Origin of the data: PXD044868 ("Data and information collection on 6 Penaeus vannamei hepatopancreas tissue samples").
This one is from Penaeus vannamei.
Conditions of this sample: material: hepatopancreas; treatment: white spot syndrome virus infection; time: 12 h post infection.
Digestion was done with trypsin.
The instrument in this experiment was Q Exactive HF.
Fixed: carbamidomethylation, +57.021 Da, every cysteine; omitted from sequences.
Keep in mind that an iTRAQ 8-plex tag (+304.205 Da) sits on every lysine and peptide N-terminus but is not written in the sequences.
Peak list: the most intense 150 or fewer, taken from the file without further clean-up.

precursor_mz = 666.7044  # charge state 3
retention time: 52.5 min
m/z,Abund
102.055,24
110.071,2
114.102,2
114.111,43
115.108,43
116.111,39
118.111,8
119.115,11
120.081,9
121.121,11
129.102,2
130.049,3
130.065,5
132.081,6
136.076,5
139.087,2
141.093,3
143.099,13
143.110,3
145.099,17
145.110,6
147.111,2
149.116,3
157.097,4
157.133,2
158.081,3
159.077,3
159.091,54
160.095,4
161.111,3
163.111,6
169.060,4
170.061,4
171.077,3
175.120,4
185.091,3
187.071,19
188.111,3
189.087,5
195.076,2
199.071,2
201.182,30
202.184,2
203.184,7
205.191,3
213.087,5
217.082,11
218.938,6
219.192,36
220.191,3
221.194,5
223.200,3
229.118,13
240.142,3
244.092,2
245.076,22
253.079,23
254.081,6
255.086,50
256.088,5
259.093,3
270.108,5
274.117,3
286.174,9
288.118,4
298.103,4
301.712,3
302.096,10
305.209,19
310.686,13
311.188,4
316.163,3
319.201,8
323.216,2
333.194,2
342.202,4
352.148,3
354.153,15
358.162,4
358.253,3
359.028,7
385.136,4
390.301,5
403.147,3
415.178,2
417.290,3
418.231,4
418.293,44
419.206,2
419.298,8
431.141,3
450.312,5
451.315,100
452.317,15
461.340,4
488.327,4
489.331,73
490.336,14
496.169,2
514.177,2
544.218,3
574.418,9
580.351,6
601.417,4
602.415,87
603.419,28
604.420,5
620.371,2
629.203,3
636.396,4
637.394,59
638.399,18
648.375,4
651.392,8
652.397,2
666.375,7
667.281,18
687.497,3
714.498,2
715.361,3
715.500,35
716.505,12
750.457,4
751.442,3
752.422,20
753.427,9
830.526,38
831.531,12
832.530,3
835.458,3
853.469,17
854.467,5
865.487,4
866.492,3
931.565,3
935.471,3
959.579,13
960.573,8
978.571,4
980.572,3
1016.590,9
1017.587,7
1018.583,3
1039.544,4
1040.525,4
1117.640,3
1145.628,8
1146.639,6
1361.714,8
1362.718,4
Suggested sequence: LALIDEGETDWK
Probability correct: 0.99
PTMs: only the fixed ones | Formula: C76[13C]14H144N20[15N]2O28 | Theoretical neutral mass: 1997.0931 Da | Intensity explained: 68% | Cleavages seen: 10 of 11 | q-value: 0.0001 | Precursor neutral mass: 1997.091 Da | Cleavage: one end was not made by the enzyme | Order taken from the database: E6-G7
Ions assigned:
- 102.055: Imm-E
- 114.102: tag reporter
- 114.111: tag reporter
- 115.108: tag reporter
- 116.111: tag reporter
- 118.111: tag reporter
- 119.115: tag reporter
- 121.121: tag reporter
- 159.077: internal-EG-CO
- 159.091: Imm-W
- 160.095: Imm-W M+1
- 169.060: internal-EG-H2O
- 187.071: internal-EG
- 189.087: internal-TD-CO
- 199.071: internal-TD-H2O
- 217.082: internal-TD
- 229.118: internal-ID
- 245.076: internal-DE
- 270.108: internal-GET-H2O
- 288.118: internal-GET
- 302.096: internal-DEG
- 305.209: tag ion
- 310.686: y2-NH3²⁺
- 311.188: y2-NH3²⁺ M+1
- 319.201: y2²⁺
- 342.202: internal-LID
- 358.162: internal-IDE
- 390.301: a1
- 403.147: internal-GETD
- 415.178: internal-IDEG
- 418.231: y4-H2O²⁺
- 418.293: b1
- 419.298: b1 M+1
- 431.141: internal-DEGE
- 451.315: y1
- 452.317: y1 M+1
- 461.340: a2
- 489.331: b2
- 490.336: b2 M+1
- 574.418: a3
- 602.415: b3
- 603.419: b3 M+1
- 604.420: b3 M+2
- 620.371: y2-NH3
- 637.394: y2
- 638.399: y2 M+1
- 715.500: b4
- 716.505: b4 M+1
- 752.422: y3
- 753.427: y3 M+1
- 830.526: b5
- 831.531: b5 M+1
- 832.530: b5 M+2
- 835.458: y4-H2O
- 853.469: y4
- 854.467: y4 M+1
- 1016.590: b7
- 1017.587: b7 M+1
- 1018.583: b7 M+2
- 1117.640: a8
- 1145.628: b8
- 1146.639: b8 M+1
- 1361.714: b10
- 1362.718: b10 M+1